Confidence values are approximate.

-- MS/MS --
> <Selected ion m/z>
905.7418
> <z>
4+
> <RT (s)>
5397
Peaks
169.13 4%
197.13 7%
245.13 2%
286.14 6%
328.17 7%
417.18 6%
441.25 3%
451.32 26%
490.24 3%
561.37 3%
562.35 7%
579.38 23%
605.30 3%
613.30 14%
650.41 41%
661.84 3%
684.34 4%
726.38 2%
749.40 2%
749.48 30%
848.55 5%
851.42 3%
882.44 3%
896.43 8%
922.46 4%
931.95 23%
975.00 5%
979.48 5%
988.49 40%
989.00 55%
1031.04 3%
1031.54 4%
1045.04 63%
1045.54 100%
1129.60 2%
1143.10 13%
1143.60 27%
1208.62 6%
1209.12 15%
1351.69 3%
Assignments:
ion	m/z
internal-PV-CO	169.13
internal-PV	197.13
internal-ML	245.13
internal-LGD	286.14
internal-PVM	328.17
internal-MLGD	417.18
internal-IPVM	441.25
y1	451.32
y2-H2O	561.37
y2-NH3	562.35
y2	579.38
internal-PVMLGD	613.30
y3	650.41
y4	749.48
y5	848.55
b5	851.42
b15^2+	896.43
b6	922.46
b16^2+	931.95
b7	979.48
b17^2+	988.49
b17^2+ iso1	989.00
b18^2+	1045.04
b18^2+ iso1	1045.54
b20^2+	1143.10
b20^2+ iso1	1143.60
b21^2+	1208.62
b21^2+ iso1	1209.12
What it could be:
#1 [TMTpro]-EQMSAAGFTLAGADHAIIPVMLGDAVVAQK[TMTpro] - 90%
Elemental formula: C148[13C]14H265N37[15N]4O47S2 | Calculated monoisotopic mass: 3618.9399 Da | Mass error: -0.5 ppm | Matched intensity: 94% | Backbone bonds with an ion: 14 of 29 | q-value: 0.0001

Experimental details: The peptides result from digestion with trypsin. The instrument in this experiment was Orbitrap Fusion Lumos.